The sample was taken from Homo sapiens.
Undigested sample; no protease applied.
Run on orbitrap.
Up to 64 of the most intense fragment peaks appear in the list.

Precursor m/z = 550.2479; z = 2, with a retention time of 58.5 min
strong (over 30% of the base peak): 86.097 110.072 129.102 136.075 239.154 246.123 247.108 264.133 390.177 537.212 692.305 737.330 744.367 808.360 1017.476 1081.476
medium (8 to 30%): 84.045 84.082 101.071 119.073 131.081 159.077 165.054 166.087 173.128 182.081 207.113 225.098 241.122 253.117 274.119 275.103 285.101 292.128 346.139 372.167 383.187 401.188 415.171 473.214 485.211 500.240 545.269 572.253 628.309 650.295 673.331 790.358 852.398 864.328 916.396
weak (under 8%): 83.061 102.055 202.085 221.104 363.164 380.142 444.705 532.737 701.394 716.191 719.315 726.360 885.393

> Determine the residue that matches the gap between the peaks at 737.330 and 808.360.
Here the gap is 71.030, a match for alanine (A) with its residue mass of 71.037.

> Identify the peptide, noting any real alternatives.
QYASLM[+15.9949]HSF
How sure: 0.99

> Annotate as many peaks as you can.
imm(Q-NH3) 84.045; imm(L/I) 86.097; a1 101.071; imm(H) 110.072; int. AS-CO 131.081; imm(Y) 136.075; int. AS 159.077; y1 166.087; int. HS 225.098; y2 253.117; a2 264.133; b2-H2O 274.119; b2-NH3 275.103; int. M[+15.9949]H 285.101; b2 292.128; b3-NH3 346.139; b3 363.164; y3-H2O 372.167; y3 390.177; y4-CH4SO 473.214; y4 537.212; b5-H2O 545.269; y5 650.295; y6-CH4SO 673.331; b6-H2O 692.305; y6-H2O 719.315; y6 737.330; y7-CH4SO 744.367; y7-H2O 790.358; y7 808.360; b8-H2O 916.396

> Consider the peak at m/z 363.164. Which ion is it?
The peak at m/z 363.164 is assigned to b3, which represents the first 3 residues (QYA), charge 1+.

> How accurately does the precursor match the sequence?
The m/z should be 550.2475 in theory, so the error is +0.7 ppm.